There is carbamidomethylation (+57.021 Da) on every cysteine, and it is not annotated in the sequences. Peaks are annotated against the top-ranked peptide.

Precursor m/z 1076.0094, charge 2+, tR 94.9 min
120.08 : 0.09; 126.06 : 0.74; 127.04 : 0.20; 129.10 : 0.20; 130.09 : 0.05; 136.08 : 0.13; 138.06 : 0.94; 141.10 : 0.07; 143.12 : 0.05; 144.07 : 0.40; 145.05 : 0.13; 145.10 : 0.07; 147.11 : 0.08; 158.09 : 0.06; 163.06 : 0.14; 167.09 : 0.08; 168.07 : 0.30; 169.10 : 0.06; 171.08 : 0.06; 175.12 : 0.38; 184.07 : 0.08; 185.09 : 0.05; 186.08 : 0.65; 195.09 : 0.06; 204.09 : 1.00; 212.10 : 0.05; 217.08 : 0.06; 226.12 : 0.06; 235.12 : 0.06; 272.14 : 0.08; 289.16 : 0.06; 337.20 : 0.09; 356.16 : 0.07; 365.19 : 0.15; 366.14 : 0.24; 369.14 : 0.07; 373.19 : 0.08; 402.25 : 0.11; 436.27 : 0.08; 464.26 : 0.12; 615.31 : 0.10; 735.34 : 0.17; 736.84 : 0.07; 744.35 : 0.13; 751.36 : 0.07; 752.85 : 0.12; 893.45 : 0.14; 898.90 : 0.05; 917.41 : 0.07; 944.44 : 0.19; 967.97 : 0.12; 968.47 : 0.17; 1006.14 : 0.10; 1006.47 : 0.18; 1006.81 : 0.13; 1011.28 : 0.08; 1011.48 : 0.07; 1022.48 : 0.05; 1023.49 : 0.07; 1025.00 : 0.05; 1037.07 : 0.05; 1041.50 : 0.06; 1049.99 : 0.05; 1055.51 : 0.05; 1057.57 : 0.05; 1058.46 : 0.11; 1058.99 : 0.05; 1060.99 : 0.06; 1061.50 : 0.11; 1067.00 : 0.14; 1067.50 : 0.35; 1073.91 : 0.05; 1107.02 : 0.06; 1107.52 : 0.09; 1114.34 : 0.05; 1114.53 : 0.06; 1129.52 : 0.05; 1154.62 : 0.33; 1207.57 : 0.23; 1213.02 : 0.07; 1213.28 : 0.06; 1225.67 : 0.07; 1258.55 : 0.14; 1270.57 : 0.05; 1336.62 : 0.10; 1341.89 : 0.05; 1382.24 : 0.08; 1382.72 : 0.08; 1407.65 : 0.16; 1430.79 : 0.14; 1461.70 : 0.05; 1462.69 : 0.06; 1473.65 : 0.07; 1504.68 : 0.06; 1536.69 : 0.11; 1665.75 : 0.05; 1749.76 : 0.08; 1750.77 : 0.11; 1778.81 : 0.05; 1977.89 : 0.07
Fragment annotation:
- y1 +R, 175.12
- y2 +N, 289.16
- y3 +I, 402.25
- y7, 893.45
- y11, 1207.57
- y12 +E, 1336.62
- y13 +A, 1407.65
- y14 +E, 1536.69
- y15 +E, 1665.75
- y16 +L, 1778.81
- y17(2+) +R, 967.97
- b2 +SE, 217.08
- b3 +R, 373.19
- b5 +LE, 615.31
- b6 +E, 744.35
- b8 +AE, 944.44
- b11 +GGA, 1129.52
- b12 +E, 1258.55
- b14 +SQ, 1473.65
- b16 +FE, 1749.76
- y1-NH3, 158.09
- y2-NH3, 272.14
- y18-H2O(2+), 1023.49
- b3-NH3, 356.16
- p-H2O(2+), 1067.00
- p-NH3(2+), 1067.50
- immonium F, 120.08
- y17(2+)+i, 968.47
- b16+i, 1750.77
Suggested sequence: SERLEEAEGGAESQFEINR (0.99)
Mods: none
Bond coverage: 13 of 18
Source protein: Paramyosin (100174848, B3VTP0)
Protein's organism: Bombyx mori

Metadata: Sample organism: Bombyx mori. Experimental condition: extract: HILIC glycopeptide enrichment, trypsin in-solution digest. The peptides come from proteins digested with trypsin. MS/MS on Q Exactive HF, fragmentation by HCD.